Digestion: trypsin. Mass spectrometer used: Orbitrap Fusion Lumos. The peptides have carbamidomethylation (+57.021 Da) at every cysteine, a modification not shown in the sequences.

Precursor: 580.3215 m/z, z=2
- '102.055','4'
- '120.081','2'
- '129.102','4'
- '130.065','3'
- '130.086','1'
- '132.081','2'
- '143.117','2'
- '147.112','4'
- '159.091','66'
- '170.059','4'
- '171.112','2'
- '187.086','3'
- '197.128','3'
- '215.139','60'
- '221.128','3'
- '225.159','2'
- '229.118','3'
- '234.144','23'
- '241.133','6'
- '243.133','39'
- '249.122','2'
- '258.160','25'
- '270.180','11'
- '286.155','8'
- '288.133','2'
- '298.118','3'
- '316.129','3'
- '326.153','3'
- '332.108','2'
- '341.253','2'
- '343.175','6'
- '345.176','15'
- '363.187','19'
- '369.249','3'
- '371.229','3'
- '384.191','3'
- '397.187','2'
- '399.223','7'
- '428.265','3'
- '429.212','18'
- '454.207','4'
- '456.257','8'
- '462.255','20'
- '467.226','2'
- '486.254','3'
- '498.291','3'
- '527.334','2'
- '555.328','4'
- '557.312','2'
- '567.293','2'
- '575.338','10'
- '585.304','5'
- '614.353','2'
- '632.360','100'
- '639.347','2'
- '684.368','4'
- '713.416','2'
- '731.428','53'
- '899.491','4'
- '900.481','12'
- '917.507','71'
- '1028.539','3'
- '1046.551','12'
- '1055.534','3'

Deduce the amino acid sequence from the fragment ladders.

The precursor sits at m/z 580.3215 with charge 2+, so the neutral mass is 1158.628 Da.

y ions, from the C-terminus, starting at water plus a proton (19.018):
y1 147.112: +128.094 = K
y2 234.144: +87.032 = S
y3 363.187: +129.043 = E
y4 462.255: +99.068 = V
y5 575.338: +113.083 = L/I
y6 632.360: +57.022 = G
y7 731.428: +99.068 = V
y8 917.507: +186.079 = W
y9 1046.551: +129.044 = E
Last y -> MH+ (whole peptide): 113.08 = L/I

The b ions, taken from the N-terminus, build up from a proton (1.007):
b2 243.133: +242.126 = possibly E + L/I, or K + N
b3 429.212: +186.079 = W
b 585.304: +156.092 = possibly R, or G + V

LEWVGLVESK is the matched peptide, and its calculated mass is 1158.628 Da. The ladders do not distinguish L from I.

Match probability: 99%
What each peak is:
147.11  y1
234.14  y2
363.19  y3
462.26  y4
575.34  y5
632.36  y6
731.43  y7
917.51  y8
1046.55  y9
243.13  b2
429.21  b3
585.30  b5
129.10  y1-H2O
130.09  y1-NH3
345.18  y3-H2O
614.35  y6-H2O
713.42  y7-H2O
899.49  y8-H2O
900.48  y8-NH3
1028.54  y9-H2O
567.29  b5-H2O
215.14  a2
143.12  internal GL-CO
171.11  internal GL
229.12  internal VE
258.16  internal WV-CO
270.18  internal VGL
286.16  internal WV
288.13  internal EW-CO
298.12  internal EW-H2O
316.13  internal EW
343.18  internal WVG
369.25  internal VGLV
399.22  internal GLVE
456.26  internal WVGL
102.06  imm E
159.09  imm W